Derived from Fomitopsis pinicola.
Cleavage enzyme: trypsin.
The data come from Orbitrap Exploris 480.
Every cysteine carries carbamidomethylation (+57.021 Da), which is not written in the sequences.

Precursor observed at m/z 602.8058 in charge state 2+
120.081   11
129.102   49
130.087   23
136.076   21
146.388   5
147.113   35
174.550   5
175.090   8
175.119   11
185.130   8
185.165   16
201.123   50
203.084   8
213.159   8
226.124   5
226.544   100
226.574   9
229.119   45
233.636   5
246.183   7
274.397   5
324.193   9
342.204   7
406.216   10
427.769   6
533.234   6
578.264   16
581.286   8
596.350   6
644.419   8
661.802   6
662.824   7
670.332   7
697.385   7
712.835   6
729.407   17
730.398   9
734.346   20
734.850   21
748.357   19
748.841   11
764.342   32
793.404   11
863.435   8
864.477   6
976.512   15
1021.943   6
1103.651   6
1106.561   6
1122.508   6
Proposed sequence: EVIVWGDCVK, probability 99%
Modifications: only the fixed ones; Bonds covered: 7 of 9; Neutral mass: 1203.597 Da; Order not fixed by the main ion series: E1-V2, G6-D7
Labelled peaks:
- 201.123: a2
- 129.102: y1-H2O
- 229.119: b2
- 147.113: y1
- 764.342: y6
- 130.087: y1-NH3
- 578.264: y5
- 406.216: y3
- 324.193: b3-H2O
- 342.204: b3
- 246.183: y2